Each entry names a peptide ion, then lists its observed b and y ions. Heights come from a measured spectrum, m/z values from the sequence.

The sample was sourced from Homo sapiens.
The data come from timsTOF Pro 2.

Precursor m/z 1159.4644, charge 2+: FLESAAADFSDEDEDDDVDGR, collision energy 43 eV
(390.202,477) (b3),
(446.236,455) (y4),
(548.271,477) (b5),
(561.263,810) (y5),
(619.309,644) (b6),
(676.290,333) (y6),
(690.346,999) (b7),
(791.317,333) (y7),
(805.373,621) (b8),
(952.441,422) (b9),
(1035.386,544) (y9),
(1039.473,488) (b10),
(1279.456,666) (y11),
(1283.543,488) (b12),
(1366.488,133) (y12),
(1628.583,577) (y14)

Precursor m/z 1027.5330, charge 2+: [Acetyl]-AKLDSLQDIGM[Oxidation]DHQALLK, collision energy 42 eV
(557.293,372) (b5),
(971.498,392) (y8),
(1026.547,209) (b9),
(1028.519,999) (y9),
(1497.773,189) (y13)

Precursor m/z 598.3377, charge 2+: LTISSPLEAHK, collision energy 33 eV
(215.139,79) (b2),
(284.172,181) (y2),
(355.209,322) (y3),
(415.255,39) (b4),
(484.251,142) (y4),
(597.336,50) (y5),
(599.340,149) (b6),
(694.388,426) (y6),
(781.420,642) (y7),
(841.467,67) (b8),
(868.452,999) (y8),
(912.504,101) (b9),
(981.536,354) (y9),
(1049.563,72) (b10),
(1082.584,107) (y10)

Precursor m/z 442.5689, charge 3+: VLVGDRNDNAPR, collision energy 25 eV
(272.172,78) (y2),
(421.715,84) (y7 2+),
(457.252,58) (y4),
(507.739,260) (y9 2+),
(557.273,999) (y10 2+),
(572.279,136) (y5),
(613.815,212) (y11 2+),
(686.322,155) (y6)

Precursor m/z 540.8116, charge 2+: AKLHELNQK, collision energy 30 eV
(275.171,566) (y2),
(313.223,433) (b3),
(389.214,260) (y3),
(450.282,429) (b4),
(502.298,269) (y4),
(579.325,356) (b5),
(631.341,260) (y5),
(692.409,301) (b6),
(768.400,999) (y6),
(806.452,187) (b7),
(881.484,201) (y7),
(934.510,132) (b8)

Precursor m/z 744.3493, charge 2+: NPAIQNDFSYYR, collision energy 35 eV
(212.103,589) (b2),
(283.140,232) (b3),
(338.182,103) (y2),
(396.224,179) (b4),
(501.246,73) (y3),
(524.283,268) (b5),
(588.278,225) (y4),
(735.346,562) (y5),
(753.353,175) (b7),
(850.373,417) (y6),
(900.421,199) (b8),
(964.416,410) (y7),
(987.453,69) (b9),
(1092.474,999) (y8),
(1205.559,155) (y9),
(1276.596,126) (y10),
(1313.580,83) (b11)

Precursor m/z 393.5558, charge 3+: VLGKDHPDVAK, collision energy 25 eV
(218.150,121) (y2),
(265.153,340) (y5 2+),
(317.218,334) (y3),
(325.685,204) (b6 2+),
(333.682,167) (y6 2+),
(391.196,127) (y7 2+),
(431.725,207) (b8 2+),
(432.245,195) (y4),
(455.243,238) (y8 2+),
(481.259,71) (b9 2+),
(483.754,999) (y9 2+),
(513.303,127) (b5),
(529.298,340) (y5),
(540.296,863) (y10 2+),
(650.362,198) (b6),
(666.357,278) (y6),
(781.384,356) (y7),
(862.442,71) (b8),
(909.479,167) (y8),
(966.500,37) (y9)

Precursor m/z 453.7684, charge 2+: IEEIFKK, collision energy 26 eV
(243.134,146) (b2),
(275.208,138) (y2),
(372.177,265) (b3),
(422.276,160) (y3),
(485.261,129) (b4),
(535.360,255) (y4),
(632.329,66) (b5),
(664.403,713) (y5),
(793.445,999) (y6)

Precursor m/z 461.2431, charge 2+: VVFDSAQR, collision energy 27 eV
(303.178,38) (y2),
(374.215,76) (y3),
(461.239,163) (b4),
(461.247,306) (y4),
(576.274,298) (y5),
(619.309,73) (b6),
(723.342,999) (y6),
(822.410,245) (y7)

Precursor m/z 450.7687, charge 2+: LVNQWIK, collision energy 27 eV
(260.197,51) (y2),
(446.276,119) (y3),
(455.261,99) (b4),
(574.335,57) (y4),
(641.341,47) (b5),
(688.378,999) (y5),
(754.425,26) (b6),
(787.446,119) (y6)

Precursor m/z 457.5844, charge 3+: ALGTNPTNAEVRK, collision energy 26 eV
(303.214,380) (y2),
(358.706,190) (y6 2+),
(402.282,265) (y3),
(409.230,257) (y7 2+),
(457.241,205) (b5),
(457.756,727) (y8 2+),
(514.778,317) (y9 2+),
(531.325,186) (y4),
(554.293,343) (b6),
(565.302,224) (y10 2+),
(593.812,999) (y11 2+),
(602.362,466) (y5),
(650.354,220) (y12 2+),
(716.405,455) (y6),
(769.384,86) (b8),
(817.453,298) (y7),
(914.505,869) (y8),
(1028.548,142) (y9)